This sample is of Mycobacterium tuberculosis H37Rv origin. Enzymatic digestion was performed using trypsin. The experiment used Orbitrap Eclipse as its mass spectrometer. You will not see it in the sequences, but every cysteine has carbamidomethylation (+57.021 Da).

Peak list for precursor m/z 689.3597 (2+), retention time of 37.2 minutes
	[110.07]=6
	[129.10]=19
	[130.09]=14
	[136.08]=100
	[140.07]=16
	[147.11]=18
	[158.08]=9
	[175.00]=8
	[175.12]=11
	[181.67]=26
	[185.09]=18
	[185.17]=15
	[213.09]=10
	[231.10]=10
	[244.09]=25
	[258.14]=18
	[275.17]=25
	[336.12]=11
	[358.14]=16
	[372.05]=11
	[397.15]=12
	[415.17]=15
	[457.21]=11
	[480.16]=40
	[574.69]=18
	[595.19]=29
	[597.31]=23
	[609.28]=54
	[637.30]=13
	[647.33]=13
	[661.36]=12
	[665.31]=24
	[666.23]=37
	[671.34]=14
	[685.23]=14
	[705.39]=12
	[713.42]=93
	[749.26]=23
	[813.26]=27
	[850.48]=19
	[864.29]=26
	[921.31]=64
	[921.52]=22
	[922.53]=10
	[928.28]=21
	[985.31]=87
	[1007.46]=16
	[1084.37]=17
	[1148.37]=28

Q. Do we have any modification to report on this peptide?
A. No, there is none to report.

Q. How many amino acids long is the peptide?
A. The peptide has 13 residues.

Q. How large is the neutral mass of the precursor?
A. 1376.705 Da, the result of (m/z minus 1.00728) times 2.

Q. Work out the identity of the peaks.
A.
* 147.11 = y1
* 713.42 = y7
* 850.48 = y8
* 921.52 = y9
* 244.09 = b2
* 358.14 = b3
* 457.21 = b4
* 665.31 = b6
* 129.10 = y1-H2O
* 130.09 = y1-NH3
* 110.07 = H immonium

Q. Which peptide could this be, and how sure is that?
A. DQNVAHPPASTIK
ID confidence: almost certain
Could also be: nothing close

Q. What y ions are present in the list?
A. y1, y7, y8 and y9.

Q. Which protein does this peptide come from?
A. D-alanyl-D-alanine carboxypeptidase DacB2 (dacB2, I6Y204), residues 60 to 72.

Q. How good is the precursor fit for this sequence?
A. The error is 0.0 ppm relative to the theoretical m/z of 689.3597.